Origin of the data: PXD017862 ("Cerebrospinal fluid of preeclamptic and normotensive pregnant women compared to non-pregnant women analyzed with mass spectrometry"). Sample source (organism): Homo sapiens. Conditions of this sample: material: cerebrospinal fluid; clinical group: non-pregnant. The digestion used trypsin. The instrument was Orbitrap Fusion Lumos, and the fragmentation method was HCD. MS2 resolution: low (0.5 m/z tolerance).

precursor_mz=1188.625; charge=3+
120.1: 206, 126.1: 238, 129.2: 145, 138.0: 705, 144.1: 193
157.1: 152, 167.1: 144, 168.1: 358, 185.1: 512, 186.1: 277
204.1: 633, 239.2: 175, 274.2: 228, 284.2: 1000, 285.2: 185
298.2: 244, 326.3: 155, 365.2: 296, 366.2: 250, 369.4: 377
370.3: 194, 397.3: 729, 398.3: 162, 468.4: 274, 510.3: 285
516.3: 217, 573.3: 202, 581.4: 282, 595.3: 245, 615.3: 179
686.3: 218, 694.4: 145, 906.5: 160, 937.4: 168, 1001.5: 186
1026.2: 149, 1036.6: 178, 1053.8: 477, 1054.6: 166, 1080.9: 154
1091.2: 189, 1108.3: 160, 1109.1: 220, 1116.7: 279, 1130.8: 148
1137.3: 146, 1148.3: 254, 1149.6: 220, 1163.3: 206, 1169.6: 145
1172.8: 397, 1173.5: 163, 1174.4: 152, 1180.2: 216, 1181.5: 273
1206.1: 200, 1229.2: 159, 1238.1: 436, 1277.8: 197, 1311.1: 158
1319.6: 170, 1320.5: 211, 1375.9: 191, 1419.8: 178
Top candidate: ALVLIAFAQYLQQCPFEDHVKLVNEVTEFAK
Confidence in the match: confident
PTMs: none
Explained intensity: 40%
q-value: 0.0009
From protein: Albumin (ALB, P02768)
Protein positions: 45-75
Species: Homo sapiens
Measured neutral mass: 3562.853 Da
Stretches of unproven order: A1-L2, F7-Q9, Q12-C14, P15-D18, H19-V20, N24-E25, T27-E28, F29-K31
Assigned peaks: 284.2 is b3, 397.3 is b4, 185.1 is b2, 1238.1 is y21^2+, 365.2 is y3, 510.3 is b5, 581.4 is b6, 1181.5 is y20^2+, 595.3 is y5, 298.2 is y5^2+, 1149.6 is y10, 120.1 is immonium F, 1277.8 is y11, 1001.5 is y17^2+, 1036.6 is y9, 1319.6 is y22^2+, 937.4 is y8, 398.3 is b4 isotope, 157.1 is a2, 1026.2 is b18^2+, 694.4 is y6, 129.2 is y1-H2O, 167.1 is b2-H2O